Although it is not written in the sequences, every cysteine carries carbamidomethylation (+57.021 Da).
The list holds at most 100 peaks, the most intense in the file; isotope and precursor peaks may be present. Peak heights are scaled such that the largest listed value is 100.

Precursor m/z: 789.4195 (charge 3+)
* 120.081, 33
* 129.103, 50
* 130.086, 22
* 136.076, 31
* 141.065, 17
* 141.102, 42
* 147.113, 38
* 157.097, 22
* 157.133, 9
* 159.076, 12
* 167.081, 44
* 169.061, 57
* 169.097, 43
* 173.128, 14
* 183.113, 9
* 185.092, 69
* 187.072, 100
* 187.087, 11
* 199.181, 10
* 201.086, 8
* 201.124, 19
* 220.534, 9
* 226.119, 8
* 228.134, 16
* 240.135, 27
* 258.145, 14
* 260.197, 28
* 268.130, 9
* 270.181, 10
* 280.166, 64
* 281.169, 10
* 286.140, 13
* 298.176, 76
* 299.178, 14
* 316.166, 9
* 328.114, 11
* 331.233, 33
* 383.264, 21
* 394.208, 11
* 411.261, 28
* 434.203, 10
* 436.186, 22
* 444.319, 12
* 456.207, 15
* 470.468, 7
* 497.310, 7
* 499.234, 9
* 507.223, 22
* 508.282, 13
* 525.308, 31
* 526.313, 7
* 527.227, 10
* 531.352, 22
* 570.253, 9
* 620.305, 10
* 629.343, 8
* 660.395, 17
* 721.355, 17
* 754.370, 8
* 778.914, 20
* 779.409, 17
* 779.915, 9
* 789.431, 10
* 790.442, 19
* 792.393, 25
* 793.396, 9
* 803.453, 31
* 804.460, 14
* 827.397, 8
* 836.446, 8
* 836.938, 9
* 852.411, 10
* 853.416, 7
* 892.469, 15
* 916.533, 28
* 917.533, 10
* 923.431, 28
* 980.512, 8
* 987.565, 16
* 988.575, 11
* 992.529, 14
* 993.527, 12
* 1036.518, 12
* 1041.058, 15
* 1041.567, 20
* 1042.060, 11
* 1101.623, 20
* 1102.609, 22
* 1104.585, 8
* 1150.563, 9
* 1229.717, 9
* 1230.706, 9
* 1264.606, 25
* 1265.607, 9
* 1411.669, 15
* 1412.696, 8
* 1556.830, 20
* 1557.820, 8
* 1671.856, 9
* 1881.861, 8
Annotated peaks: 147.113 is y1 +K, 260.197 is y2 +L, 331.233 is y3 +A, 444.319 is y4 +I, 531.352 is y5 +S, 660.395 is y6 +E, 803.453 is y7 +E[Methyl], 916.533 is y8 +L, 987.565 is y9 +A, 1101.623 is y10 +N, 1229.717 is y11 +K, 1556.830 is y14 +PDD, 778.914 is y14^2, 892.469 is y16^2 +IN, 992.529 is y18^2 +SI, 1041.058 is y19^2 +P, 187.072 is b2 +EG, 286.140 is b3 +V, 129.103 is y1-H2O, 130.086 is y1-NH3, 169.061 is b2-H2O, 268.130 is b3-H2O, 159.076 is a2, 258.145 is a3, 280.166 is int(PSI-H2O), 298.176 is int(PSI), 328.114 is int(PDD), 411.261 is int(PSII), 456.207 is int(PDDK), 570.253 is int(PDDKN), 281.169 is int(PSI-H2O) isotope, 299.178 is int(PSI) isotope, 779.409 is y14^2 isotope, 779.915 is y14^2 2nd isotope, 804.460 is y7 isotope, 917.533 is y8 isotope, 988.575 is y9 isotope, 1041.567 is y19^2 isotope, 1042.060 is y19^2 2nd isotope
Sequence: EGVPSIINPDDKNALE[Methyl]ESIALK
Assignment confidence: 90%
Chemical formula: C103H172N26O37; Monoisotopic mass: 2365.2377 Da; Explained intensity: 49%; Bond coverage: 16 of 21; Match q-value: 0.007; Measured neutral mass: 2365.237 Da

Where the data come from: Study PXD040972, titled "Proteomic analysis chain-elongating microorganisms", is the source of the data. Experimental condition: organism: Clostridium kluyveri-dominated enrichment culture; material: cell pellet; medium: mineral medium. The enzyme used for digestion was trypsin. Fragment spectra were generated by HCD and measured on Q Exactive.